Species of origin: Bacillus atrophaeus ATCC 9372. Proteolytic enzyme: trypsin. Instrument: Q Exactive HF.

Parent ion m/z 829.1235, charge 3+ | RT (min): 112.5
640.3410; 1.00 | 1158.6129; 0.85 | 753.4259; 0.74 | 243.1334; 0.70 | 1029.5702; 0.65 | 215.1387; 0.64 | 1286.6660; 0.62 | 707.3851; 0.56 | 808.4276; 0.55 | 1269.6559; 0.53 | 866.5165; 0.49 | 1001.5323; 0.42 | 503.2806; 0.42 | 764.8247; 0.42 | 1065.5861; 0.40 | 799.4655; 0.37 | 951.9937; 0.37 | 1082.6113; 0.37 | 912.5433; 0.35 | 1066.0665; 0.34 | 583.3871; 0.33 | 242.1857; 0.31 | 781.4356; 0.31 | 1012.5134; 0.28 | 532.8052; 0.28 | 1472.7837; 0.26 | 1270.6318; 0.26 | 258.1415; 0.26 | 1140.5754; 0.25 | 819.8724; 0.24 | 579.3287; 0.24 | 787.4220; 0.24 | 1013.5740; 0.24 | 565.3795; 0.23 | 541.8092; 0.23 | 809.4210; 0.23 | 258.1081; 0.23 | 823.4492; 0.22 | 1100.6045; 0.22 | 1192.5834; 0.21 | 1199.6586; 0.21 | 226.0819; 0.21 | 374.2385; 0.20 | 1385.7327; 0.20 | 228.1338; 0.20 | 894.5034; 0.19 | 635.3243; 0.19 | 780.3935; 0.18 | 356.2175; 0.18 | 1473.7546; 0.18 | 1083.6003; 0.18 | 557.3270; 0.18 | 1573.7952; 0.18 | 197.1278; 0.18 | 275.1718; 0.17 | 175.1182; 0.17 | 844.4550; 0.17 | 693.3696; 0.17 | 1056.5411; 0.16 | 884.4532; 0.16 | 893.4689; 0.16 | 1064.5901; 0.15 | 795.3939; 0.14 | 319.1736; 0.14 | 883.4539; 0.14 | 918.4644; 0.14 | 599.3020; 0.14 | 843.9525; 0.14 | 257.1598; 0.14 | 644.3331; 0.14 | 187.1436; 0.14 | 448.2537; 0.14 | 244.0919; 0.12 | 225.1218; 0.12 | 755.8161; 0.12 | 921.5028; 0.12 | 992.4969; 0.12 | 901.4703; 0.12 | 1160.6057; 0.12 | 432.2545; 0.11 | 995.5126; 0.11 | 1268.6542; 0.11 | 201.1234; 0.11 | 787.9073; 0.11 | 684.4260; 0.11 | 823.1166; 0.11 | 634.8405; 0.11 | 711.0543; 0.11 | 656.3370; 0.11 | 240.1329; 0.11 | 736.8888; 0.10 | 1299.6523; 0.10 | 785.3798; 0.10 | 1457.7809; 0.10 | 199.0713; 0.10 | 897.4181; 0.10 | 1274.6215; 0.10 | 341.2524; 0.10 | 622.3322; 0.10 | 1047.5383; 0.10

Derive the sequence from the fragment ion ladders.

The 3+ precursor at m/z 829.1235 corresponds to a neutral mass of 2484.349 Da.

Take water plus a proton (19.018) as the start and read the y series from the C-terminus:
y2 275.1718: +256.1540 = possibly K + Q (order not shown)
y3 374.2385: +99.0667 = V
y4 503.2806: +129.0421 = E
y5 640.3410: +137.0604 = H
y6 753.4259: +113.0849 = L/I
y7 866.5165: +113.0906 = L/I
y8 1029.5702: +163.0537 = Y
y9 1158.6129: +129.0427 = E
y10 1286.6660: +128.0531 = Q
y11 1385.7327: +99.0667 = V
y12 1472.7837: +87.0510 = S
Subtracting the last y ion from MH+: 1012.57 = a gap, left open

b series | from N-terminus | start H+ (1.007):
b2 243.1334: +242.1261 = possibly E + L/I, or K + N (order not shown)
b3 356.2175: +113.0841 = L/I
b5 583.3871: +227.1696 = possibly K + V (order not shown)
b6 684.4260: +101.0389 = T
b7 799.4655: +115.0395 = D
b8 912.5433: +113.0778 = L/I
b9 1013.5740: +101.0307 = T
b10 1100.6045: +87.0305 = S

These singly charged ions give only part of the sequence: [242.1261 Da]L[227.1696 Da]TDLTSVQEYLLHEV[256.1540 Da]. L is written for L/I.

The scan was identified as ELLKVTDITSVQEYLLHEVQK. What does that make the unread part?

242.1261: EL, 242.127 by calculation
227.1696: KV, 227.163 by calculation
256.1540: QK, 256.154 by calculation
Whole peptide: calculated 2484.348 Da, measured 2484.349.

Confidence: 0.99
Fragment ions: 201.1234: int. VT | 215.1387: a(2) | 225.1218: b(2)-H2O | 228.1338: int. VQ | 242.1857: int. LK | 243.1334: b(2) | 257.1598: y(2)-H2O | 258.1081: int. QE | 258.1415: y(2)-NH3 | 275.1718: y(2) | 341.2524: int. LKV | 356.2175: b(3) | 374.2385: y(3) | 448.2537: b(8)-NH3++ | 503.2806: y(4) | 541.8092: b(10)-H2O++ | 565.3795: b(5)-H2O | 583.3871: b(5) | 622.3322: y(5)-H2O | 634.8405: y(10)-H2O++ | 635.3243: y(10)-NH3++ | 640.3410: y(5) | 684.4260: b(6) | 693.3696: y(11)++ | 736.8888: y(12)++ | 753.4259: y(6) | 781.4356: b(7)-H2O | 787.4220: y(13)++ | 799.4655: b(7) | 823.1166: p-H2O+++ | 823.4492: p-NH3+++ | 843.9525: y(14)++ | 844.4550: y(14)++ 13C | 866.5165: y(7) | 901.4703: y(15)++ | 912.5433: b(8) | 951.9937: y(16)++ | 1001.5323: y(17)++ | 1013.5740: b(9) | 1029.5702: y(8) | 1065.5861: y(18)++ | 1082.6113: b(10)-H2O | 1083.6003: b(10)-NH3 | 1100.6045: b(10) | 1158.6129: y(9) | 1268.6542: y(10)-H2O | 1269.6559: y(10)-NH3 | 1286.6660: y(10) | 1385.7327: y(11) | 1472.7837: y(12) | 1573.7952: y(13)